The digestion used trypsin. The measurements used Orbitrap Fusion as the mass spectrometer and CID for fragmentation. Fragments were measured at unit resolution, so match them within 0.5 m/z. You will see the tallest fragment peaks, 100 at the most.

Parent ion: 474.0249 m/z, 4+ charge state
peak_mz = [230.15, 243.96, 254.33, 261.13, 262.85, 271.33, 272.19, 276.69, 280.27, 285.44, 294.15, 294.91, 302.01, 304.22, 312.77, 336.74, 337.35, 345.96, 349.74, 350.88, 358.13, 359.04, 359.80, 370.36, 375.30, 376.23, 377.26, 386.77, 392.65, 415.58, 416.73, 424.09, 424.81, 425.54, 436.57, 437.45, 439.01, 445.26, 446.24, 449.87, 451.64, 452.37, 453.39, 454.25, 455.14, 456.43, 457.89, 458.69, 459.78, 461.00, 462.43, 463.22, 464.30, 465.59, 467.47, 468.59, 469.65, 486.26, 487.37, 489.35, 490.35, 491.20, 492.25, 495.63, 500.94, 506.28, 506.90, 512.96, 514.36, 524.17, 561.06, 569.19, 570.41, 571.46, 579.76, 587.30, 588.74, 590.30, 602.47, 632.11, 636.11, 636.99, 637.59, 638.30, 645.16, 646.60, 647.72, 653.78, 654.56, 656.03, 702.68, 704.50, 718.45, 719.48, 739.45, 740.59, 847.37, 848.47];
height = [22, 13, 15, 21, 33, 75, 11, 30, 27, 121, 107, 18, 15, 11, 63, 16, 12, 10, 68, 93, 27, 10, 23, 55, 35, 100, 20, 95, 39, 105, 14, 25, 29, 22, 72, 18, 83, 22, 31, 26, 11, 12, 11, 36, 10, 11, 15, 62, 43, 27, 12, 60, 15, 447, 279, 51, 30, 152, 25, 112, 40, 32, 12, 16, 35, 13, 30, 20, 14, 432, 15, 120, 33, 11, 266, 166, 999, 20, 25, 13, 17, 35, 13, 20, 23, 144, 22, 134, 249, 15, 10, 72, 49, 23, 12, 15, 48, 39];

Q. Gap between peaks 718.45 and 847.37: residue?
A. The gap amounts to 128.92; the matching residue is glutamate (E) at residue mass 129.04.

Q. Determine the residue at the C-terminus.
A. Lysine, symbol K.

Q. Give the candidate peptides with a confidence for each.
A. [TMT6plex]-QQTMELGHHILK[TMT6plex]
Chance of being right: 0.99

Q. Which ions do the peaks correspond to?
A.
b3^2+ 294.15
y1 376.23
y1 isotope 377.26
y5^2+ 439.01
y6^2+ 467.47
b2 486.26
b2 isotope 487.37
y2 489.35
y2 isotope 490.35
y7^2+ 524.17
b3 587.30
y8^2+ 588.74
y3 602.47
b9^2+ 646.60
y9^2+ 653.78
y10^2+ 704.50
b4 718.45
b4 isotope 719.48
b5 847.37

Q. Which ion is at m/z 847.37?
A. m/z 847.37 is assigned as b5, that is, the first 5 residues (QQTME), charge 1+.

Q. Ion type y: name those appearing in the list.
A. y1, y2, y3, y5, y6, y7, y8, y9 and y10.